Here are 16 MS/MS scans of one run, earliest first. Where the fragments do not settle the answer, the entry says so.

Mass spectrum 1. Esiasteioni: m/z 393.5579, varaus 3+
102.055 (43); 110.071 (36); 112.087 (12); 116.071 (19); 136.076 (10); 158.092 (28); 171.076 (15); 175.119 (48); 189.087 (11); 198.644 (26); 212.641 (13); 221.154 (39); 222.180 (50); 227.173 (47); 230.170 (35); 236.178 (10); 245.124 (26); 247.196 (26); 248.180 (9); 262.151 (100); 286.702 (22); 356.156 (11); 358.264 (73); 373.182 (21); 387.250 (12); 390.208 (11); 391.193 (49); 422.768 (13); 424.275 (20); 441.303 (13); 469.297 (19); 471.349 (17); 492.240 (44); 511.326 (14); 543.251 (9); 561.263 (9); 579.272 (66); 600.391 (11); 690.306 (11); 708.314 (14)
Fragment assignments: 175.119 (y1) | 262.151 (y2) | 391.193 (y3) | 492.240 (y4) | 579.272 (y5) | 708.314 (y6) | 358.264 (b1) | 471.349 (b2) | 236.178 (b2^2+) | 600.391 (b3) | 158.092 (y1-NH3) | 245.124 (y2-NH3) | 373.182 (y3-H2O) | 561.263 (y5-H2O) | 690.306 (y6-H2O) | 227.173 (b2-H2O^2+) | 171.076 (internal-ST-H2O) | 189.087 (internal-ST) | 102.055 (imm E) | 112.087 (imm R-NH3) | 230.170 (cleaved tag)
Best match: [TMT6plex]-KLESTESR [0.65]; or K[TMT6plex]LESTESR [0.30]
The doubt is over which residue is modified.
Species: Homo sapiens

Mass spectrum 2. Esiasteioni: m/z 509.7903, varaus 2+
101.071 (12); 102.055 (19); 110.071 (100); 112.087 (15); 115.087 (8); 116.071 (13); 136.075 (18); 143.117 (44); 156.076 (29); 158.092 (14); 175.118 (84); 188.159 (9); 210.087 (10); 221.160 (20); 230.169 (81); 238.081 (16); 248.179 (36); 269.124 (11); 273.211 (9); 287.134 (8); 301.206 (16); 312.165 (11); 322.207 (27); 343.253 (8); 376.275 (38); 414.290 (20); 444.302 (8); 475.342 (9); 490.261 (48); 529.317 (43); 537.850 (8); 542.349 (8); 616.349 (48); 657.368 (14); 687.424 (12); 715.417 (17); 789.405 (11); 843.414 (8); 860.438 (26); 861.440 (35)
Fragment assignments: 175.118 (y1) | 490.261 (y4) | 301.206 (b1) | 414.290 (b2) | 529.317 (b3) | 616.349 (b4) | 715.417 (b5) | 158.092 (y1-NH3) | 287.134 (y2-NH3) | 273.211 (a1) | 687.424 (a5) | 102.055 (imm E) | 112.087 (imm R-NH3) | 230.169 (cleaved tag)
Best match: [TMT6plex]-ALDSVER [0.99]
Modifications: a TMT 6/10/11-plex tag on the N-terminus; Elemental formula: C40[13C]4H76N11[15N]O15; Species: Homo sapiens

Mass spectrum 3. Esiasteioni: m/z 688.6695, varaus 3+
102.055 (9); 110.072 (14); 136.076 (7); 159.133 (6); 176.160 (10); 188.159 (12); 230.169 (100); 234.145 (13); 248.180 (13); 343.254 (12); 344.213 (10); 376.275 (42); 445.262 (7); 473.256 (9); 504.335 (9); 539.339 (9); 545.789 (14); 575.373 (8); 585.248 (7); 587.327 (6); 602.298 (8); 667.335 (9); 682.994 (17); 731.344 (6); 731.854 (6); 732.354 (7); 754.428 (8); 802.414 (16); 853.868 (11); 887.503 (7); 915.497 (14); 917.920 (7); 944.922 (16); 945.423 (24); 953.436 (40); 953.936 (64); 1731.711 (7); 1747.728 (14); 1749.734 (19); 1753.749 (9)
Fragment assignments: 376.275 (y1) | 539.339 (y2) | 754.428 (y4) | 667.335 (y9^2+) | 731.854 (y10^2+) | 344.213 (b1) | 473.256 (b2) | 602.298 (b3) | 731.344 (b4) | 445.262 (a2) | 682.994 (precursor-NH3^3+) | 102.055 (imm E) | 136.076 (imm Y) | 230.169 (cleaved tag) | 732.354 (y10^2+ isotope)
Best match: [TMT6plex]-NEEENENSISQYK[TMT6plex] with a sodium ion in place of a proton (+21.982 Da); the site is not settled [0.90]
Species: Homo sapiens

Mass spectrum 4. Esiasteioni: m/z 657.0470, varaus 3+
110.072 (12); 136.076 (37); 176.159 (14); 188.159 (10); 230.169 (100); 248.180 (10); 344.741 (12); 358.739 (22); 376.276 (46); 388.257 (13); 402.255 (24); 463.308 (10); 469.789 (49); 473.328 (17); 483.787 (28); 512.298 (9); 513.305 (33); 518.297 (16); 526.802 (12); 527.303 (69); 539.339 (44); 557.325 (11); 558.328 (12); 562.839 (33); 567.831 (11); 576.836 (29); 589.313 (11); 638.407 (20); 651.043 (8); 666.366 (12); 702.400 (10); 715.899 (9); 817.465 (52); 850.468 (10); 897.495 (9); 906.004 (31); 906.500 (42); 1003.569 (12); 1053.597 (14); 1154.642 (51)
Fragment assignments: no assignments
Best match: no peptide assigned

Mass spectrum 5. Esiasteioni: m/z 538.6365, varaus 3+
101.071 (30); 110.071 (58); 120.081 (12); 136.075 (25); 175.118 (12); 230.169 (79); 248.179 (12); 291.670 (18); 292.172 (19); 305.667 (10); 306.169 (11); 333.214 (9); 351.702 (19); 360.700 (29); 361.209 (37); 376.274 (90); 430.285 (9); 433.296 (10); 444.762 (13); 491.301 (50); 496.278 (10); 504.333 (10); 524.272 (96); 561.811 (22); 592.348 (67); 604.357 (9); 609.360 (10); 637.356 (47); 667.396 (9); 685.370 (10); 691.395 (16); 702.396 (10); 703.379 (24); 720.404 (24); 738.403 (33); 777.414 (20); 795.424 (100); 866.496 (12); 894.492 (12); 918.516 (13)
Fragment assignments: 376.274 (y1) | 491.301 (y2) | 592.348 (y3) | 720.404 (y4) | 361.209 (b1) | 524.272 (b2) | 637.356 (b3) | 738.403 (b4) | 795.424 (b5) | 894.492 (b6) | 702.396 (y4-H2O) | 703.379 (y4-NH3) | 351.702 (y4-H2O^2+) | 777.414 (b5-H2O) | 333.214 (a1) | 496.278 (a2) | 609.360 (a3) | 866.496 (a6) | 101.071 (imm Q) | 136.075 (imm Y) | 230.169 (cleaved tag)
Best match: [TMT6plex]-MYLTGVQTDK[TMT6plex] [0.99]
Modifications: a TMT 6/10/11-plex tag on the N-terminus and a TMT 6/10/11-plex tag on K10; Elemental formula: C66[13C]8H122N14[15N]2O21S; Species: Homo sapiens

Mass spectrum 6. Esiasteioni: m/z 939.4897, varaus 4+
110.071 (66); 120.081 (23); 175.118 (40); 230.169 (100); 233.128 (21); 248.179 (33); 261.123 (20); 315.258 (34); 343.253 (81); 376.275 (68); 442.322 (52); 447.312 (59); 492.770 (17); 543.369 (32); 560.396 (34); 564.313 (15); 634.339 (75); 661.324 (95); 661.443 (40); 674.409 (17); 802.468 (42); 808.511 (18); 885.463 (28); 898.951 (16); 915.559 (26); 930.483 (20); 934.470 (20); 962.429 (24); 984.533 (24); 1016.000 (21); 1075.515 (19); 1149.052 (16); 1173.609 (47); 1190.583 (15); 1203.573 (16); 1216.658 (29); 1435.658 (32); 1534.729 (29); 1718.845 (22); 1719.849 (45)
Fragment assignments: 376.275 (y1) | 447.312 (y2) | 560.396 (y3) | 661.443 (y4) | 808.511 (y5) | 343.253 (b1) | 1190.583 (b9) | 898.951 (b14^2+) | 934.470 (b15^2+) | 1016.000 (b16^2+) | 1149.052 (b18^2+) | 543.369 (y3-NH3) | 1075.515 (b17-H2O^2+) | 315.258 (a1) | 110.071 (imm H) | 120.081 (imm F) | 230.169 (cleaved tag)
Best match: [TMT6plex]-LGLNQC[Carbamidomethyl]MSGIINHEAYHEVPYTTSFTLAK[TMT6plex] selected as M+2 [0.90]
Modifications: a TMT 6/10/11-plex tag on the N-terminus, carbamidomethylation on C6 and a TMT 6/10/11-plex tag on K29; Elemental formula: C162[13C]8H264N40[15N]2O49S2; Species: Homo sapiens

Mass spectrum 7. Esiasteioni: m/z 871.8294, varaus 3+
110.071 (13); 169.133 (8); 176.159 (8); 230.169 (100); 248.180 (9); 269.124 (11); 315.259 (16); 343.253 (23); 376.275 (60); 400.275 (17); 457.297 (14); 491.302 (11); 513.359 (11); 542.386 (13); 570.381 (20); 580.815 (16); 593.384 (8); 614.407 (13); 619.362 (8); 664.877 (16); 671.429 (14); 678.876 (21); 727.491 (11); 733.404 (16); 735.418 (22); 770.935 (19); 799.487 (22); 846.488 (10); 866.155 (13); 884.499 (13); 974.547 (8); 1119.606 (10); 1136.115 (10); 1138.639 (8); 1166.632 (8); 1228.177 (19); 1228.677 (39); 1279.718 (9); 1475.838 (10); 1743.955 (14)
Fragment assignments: no assignments
Best match: none found

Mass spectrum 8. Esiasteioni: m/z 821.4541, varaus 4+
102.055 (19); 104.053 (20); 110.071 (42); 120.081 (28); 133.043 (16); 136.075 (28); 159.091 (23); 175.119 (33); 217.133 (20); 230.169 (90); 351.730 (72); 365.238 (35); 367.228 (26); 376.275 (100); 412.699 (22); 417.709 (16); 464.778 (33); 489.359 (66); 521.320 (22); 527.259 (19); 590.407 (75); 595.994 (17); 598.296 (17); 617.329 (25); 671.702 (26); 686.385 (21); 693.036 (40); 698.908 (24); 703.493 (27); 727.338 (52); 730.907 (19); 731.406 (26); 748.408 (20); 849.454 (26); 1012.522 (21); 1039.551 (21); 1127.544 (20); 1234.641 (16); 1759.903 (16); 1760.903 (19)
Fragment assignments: 376.275 (y1) | 489.359 (y2) | 590.407 (y3) | 703.493 (y4) | 730.907 (b8^2+) | 617.329 (b11^3+) | 693.036 (b13^3+) | 1039.551 (b7-CH4SO) | 102.055 (imm E) | 104.053 (imm M) | 110.071 (imm H) | 120.081 (imm F) | 136.075 (imm Y) | 230.169 (cleaved tag) | 731.406 (b8^2+ isotope)
Best match: [TMT6plex]-FM[Oxidation]NSHLQK[TMT6plex]PYEINLMEELTLK[TMT6plex] selected as M+1 [0.75]; or [TMT6plex]-FM[Oxidation]NSHLQK[TMT6plex]PYEIN[Deamidated]LMEELTLK[TMT6plex] [0.05]; or another sequence or form [0.20]
The 1 Da shift has two readings: isotope or deamidation.
Species: Homo sapiens

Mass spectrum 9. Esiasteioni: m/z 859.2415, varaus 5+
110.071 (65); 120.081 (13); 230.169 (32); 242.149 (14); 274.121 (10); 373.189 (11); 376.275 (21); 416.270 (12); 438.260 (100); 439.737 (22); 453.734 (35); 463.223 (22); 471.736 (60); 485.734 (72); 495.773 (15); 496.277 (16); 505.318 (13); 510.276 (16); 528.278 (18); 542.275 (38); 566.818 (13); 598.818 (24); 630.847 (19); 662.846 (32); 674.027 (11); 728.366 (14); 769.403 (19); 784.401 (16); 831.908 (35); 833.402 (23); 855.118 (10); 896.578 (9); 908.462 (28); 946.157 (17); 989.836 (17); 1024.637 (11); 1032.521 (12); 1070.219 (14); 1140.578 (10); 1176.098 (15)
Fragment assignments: 376.275 (y1) | 505.318 (y2) | 438.260 (y5^2+) | 495.773 (y6^2+) | 831.908 (y13^2+) | 674.027 (y14^3+) | 1140.578 (y16^2+) | 1176.098 (y17^2+) | 784.401 (y17^3+) | 855.118 (y19^3+) | 908.462 (y20^3+) | 946.157 (y21^3+) | 989.836 (y22^3+) | 1032.521 (y23^3+) | 1070.219 (y24^3+) | 833.402 (b5) | 485.734 (b6^2+) | 542.275 (b7^2+) | 598.818 (b8^2+) | 662.846 (b9^2+) | 728.366 (b10^2+) | 769.403 (b5-CH4SO) | 416.270 (a2) | 242.149 (internal-LQ) | 274.121 (internal-LC[Carbamidomethyl]) | 373.189 (internal-LQM) | 110.071 (imm H) | 230.169 (cleaved tag) | 496.277 (y6^2+ isotope)
Best match: [TMT6plex]-DVM[Oxidation]QNHLLQMLC[Carbamidomethyl]LVAMEK[TMT6plex]PASTNSDDVRDEK[TMT6plex] selected as M+1 [0.99]
Modifications: a TMT 6/10/11-plex tag on the N-terminus, oxidation on M3, carbamidomethylation on C12, a TMT 6/10/11-plex tag on K18 and a TMT 6/10/11-plex tag on K31; Elemental formula: C172[13C]12H307N46[15N]3O59S4; Species: Homo sapiens

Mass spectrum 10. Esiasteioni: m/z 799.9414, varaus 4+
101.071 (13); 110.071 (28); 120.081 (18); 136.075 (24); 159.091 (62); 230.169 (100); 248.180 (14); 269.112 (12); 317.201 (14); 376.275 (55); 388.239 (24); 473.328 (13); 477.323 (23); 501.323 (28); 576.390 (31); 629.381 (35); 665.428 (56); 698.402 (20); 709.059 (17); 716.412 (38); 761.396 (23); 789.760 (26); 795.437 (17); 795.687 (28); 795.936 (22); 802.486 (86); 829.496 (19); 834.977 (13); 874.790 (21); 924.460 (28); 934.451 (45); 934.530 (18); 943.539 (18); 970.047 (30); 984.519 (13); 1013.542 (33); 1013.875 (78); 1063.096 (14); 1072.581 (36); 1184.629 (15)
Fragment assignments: 376.275 (y1) | 477.323 (y2) | 576.390 (y3) | 802.486 (y5) | 665.428 (y8^2+) | 834.977 (y11^2+) | 934.530 (y13^2+) | 970.047 (y14^2+) | 709.059 (y15^3+) | 1184.629 (y17^2+) | 317.201 (b1) | 388.239 (b2) | 501.323 (b3) | 629.381 (b4) | 716.412 (b5) | 829.496 (b6) | 943.539 (b7) | 1072.581 (b8) | 698.402 (b5-H2O) | 473.328 (a3) | 795.437 (precursor-H2O^4+) | 795.687 (precursor-NH3^4+) | 101.071 (imm Q) | 159.091 (imm W) | 230.169 (cleaved tag) | 795.936 (precursor-NH3^4+ isotope)
Best match: [TMT6plex]-SALQSINEWAAQTTDGK[TMT6plex]LPEVTK[TMT6plex] and a sodium ion in place of a proton (+21.982 Da), position not fixed by the fragments [0.90]
Species: Homo sapiens

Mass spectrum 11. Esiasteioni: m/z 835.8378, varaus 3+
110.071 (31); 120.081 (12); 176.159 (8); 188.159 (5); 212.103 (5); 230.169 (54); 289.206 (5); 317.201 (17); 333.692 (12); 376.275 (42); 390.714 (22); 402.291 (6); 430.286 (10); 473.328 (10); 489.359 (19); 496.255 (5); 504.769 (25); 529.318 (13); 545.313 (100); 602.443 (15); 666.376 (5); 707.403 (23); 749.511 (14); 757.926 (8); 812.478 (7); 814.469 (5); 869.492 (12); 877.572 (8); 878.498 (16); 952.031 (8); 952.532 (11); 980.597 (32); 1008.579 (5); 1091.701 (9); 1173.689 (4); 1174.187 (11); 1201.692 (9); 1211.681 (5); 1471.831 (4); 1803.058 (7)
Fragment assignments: 376.275 (y1) | 489.359 (y2) | 602.443 (y3) | 749.511 (y4) | 877.572 (y5) | 1091.701 (y7) | 980.597 (y13^2+) | 317.201 (b1) | 430.286 (b2) | 545.313 (b3) | 812.478 (b6) | 707.403 (b9^2+) | 757.926 (b10^2+) | 814.469 (b11^2+) | 878.498 (b12^2+) | 952.031 (b13^2+) | 1008.579 (b14^2+) | 869.492 (b12-H2O^2+) | 289.206 (a1) | 402.291 (a2) | 120.081 (imm F) | 230.169 (cleaved tag) | 952.532 (b13^2+ isotope)
Best match: [TMT6plex]-SIDPGLK[TMT6plex]EDTLQFLIK[TMT6plex] selected as M+1 [0.99]
Modifications: a TMT 6/10/11-plex tag on the N-terminus, a TMT 6/10/11-plex tag on K7 and a TMT 6/10/11-plex tag on K16; Elemental formula: C107[13C]12H197N22[15N]3O32; Species: Homo sapiens

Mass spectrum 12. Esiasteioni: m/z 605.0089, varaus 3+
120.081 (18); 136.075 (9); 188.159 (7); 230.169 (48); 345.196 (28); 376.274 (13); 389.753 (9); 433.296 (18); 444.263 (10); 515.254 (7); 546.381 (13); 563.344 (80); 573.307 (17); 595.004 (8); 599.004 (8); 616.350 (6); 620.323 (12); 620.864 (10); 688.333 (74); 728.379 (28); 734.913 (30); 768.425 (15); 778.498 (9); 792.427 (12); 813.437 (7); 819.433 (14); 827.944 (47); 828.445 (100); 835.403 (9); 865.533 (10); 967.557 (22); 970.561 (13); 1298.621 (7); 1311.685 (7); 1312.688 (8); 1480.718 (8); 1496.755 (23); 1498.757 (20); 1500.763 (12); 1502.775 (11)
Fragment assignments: no assignments
Best match: no peptide assigned

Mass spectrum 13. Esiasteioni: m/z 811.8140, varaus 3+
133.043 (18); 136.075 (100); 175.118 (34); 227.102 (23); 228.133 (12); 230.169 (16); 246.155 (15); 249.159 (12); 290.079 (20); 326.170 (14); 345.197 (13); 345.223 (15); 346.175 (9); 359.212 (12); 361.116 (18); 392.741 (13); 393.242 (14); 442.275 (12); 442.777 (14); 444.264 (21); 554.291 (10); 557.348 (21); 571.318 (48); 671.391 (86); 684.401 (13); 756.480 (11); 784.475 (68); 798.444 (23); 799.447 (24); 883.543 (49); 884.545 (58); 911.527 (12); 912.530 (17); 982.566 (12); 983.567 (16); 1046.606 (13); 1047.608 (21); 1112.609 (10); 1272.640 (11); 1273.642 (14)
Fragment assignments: no assignments
Best match: no peptide assigned

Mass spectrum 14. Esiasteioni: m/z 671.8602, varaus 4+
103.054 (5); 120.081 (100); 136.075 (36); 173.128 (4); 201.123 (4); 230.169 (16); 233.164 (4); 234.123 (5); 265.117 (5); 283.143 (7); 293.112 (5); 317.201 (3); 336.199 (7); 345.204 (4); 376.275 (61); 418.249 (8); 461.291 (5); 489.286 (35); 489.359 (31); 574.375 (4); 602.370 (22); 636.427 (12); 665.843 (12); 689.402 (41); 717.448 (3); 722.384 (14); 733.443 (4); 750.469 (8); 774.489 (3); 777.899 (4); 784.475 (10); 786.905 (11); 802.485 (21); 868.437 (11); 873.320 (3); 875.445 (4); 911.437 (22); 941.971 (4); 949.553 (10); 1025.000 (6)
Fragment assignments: 376.275 (y1) | 489.359 (y2) | 636.427 (y3) | 750.469 (y4) | 665.843 (y9^2+) | 722.384 (y10^2+) | 786.905 (y11^2+) | 868.437 (y12^2+) | 941.971 (y13^2+) | 317.201 (b1) | 418.249 (b2) | 489.286 (b3) | 602.370 (b4) | 689.402 (b5) | 802.485 (b6) | 949.553 (b7) | 733.443 (y4-NH3) | 777.899 (y11-H2O^2+) | 784.475 (b6-H2O) | 461.291 (a3) | 574.375 (a4) | 774.489 (a6) | 173.128 (internal-IS-CO) | 201.123 (internal-IS) | 265.117 (internal-YE-CO) | 293.112 (internal-YE) | 120.081 (imm F) | 136.075 (imm Y) | 230.169 (cleaved tag)
Best match: [TMT6plex]-STAISLFYELSENDLNFIK[TMT6plex] and a sodium ion in place of a proton (+21.982 Da), position not fixed by the fragments [0.90]
Species: Homo sapiens

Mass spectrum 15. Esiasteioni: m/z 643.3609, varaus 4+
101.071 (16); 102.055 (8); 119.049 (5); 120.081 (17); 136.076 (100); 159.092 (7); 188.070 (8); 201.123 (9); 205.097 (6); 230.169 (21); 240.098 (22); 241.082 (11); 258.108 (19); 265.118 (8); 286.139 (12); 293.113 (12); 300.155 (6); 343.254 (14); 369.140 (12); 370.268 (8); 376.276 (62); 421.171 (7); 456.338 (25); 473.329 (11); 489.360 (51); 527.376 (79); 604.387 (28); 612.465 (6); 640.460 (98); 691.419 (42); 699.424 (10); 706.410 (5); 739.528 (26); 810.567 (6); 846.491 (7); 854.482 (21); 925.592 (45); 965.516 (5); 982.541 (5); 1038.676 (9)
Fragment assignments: 376.276 (y1) | 489.360 (y2) | 604.387 (y3) | 691.419 (y4) | 854.482 (y5) | 982.541 (y6) | 343.254 (b1) | 456.338 (b2) | 527.376 (b3) | 640.460 (b4) | 739.528 (b5) | 810.567 (b6) | 925.592 (b7) | 1038.676 (b8) | 965.516 (y6-NH3) | 612.465 (a4) | 240.098 (internal-EQ-H2O) | 258.108 (internal-EQ) | 265.118 (internal-YE-CO) | 286.139 (internal-VAD) | 293.113 (internal-YE) | 300.155 (internal-ADL) | 421.171 (internal-YEQ) | 101.071 (imm Q) | 102.055 (imm E) | 136.076 (imm Y) | 230.169 (cleaved tag)
Best match: [TMT6plex]-LLAIVADLYEQEQYSDLK[TMT6plex] selected as M+1 [0.99]
Modifications: a TMT 6/10/11-plex tag on the N-terminus and a TMT 6/10/11-plex tag on K18; Elemental formula: C112[13C]8H191N23[15N]2O36; Species: Homo sapiens

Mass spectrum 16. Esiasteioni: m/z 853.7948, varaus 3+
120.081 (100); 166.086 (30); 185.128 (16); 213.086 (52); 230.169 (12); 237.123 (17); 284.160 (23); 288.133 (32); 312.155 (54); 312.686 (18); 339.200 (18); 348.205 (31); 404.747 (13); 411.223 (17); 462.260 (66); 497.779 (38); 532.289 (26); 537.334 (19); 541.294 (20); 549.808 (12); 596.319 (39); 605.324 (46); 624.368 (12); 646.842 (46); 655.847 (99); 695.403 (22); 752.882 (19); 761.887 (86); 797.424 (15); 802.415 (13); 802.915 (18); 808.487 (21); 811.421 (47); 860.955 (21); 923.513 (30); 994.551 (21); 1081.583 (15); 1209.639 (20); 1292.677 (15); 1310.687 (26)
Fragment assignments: 166.086 (y1) | 237.123 (y2) | 537.334 (b3) | 624.368 (b4) | 312.686 (b4^2+) | 695.403 (b5) | 348.205 (b5^2+) | 808.487 (b6) | 404.747 (b6^2+) | 923.513 (b7) | 462.260 (b7^2+) | 994.551 (b8) | 497.779 (b8^2+) | 1081.583 (b9) | 541.294 (b9^2+) | 1209.639 (b10) | 605.324 (b10^2+) | 1310.687 (b11) | 655.847 (b11^2+) | 761.887 (b13^2+) | 811.421 (b14^2+) | 860.955 (b15^2+) | 339.200 (b5-H2O^2+) | 532.289 (b9-H2O^2+) | 596.319 (b10-H2O^2+) | 1292.677 (b11-H2O) | 646.842 (b11-H2O^2+) | 752.882 (b13-H2O^2+) | 802.415 (b14-H2O^2+) | 802.915 (b14-NH3^2+) | 185.128 (internal-AI) | 213.086 (internal-PD) | 312.155 (internal-PDV) | 411.223 (internal-PDVV) | 120.081 (imm F) | 230.169 (cleaved tag)
Best match: [TMT6plex]-GIHSAIDASQTPDVVFASILAAF [0.99]
Modifications: a TMT 6/10/11-plex tag on the N-terminus; Elemental formula: C114[13C]4H184N27[15N]O35; Species: Homo sapiens

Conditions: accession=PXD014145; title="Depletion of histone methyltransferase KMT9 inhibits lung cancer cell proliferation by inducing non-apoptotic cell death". The specimen is from Homo sapiens. Experimental condition: strain: A549; material: cells; time: 3 days after transfection; medium: DMEM with 10% fetal calf serum; mixed conditions: siControl and siKMT9alpha knock-down, 4 replicates each. Cleavage enzyme: trypsin. Instrument = Q Exactive; fragmentation = HCD.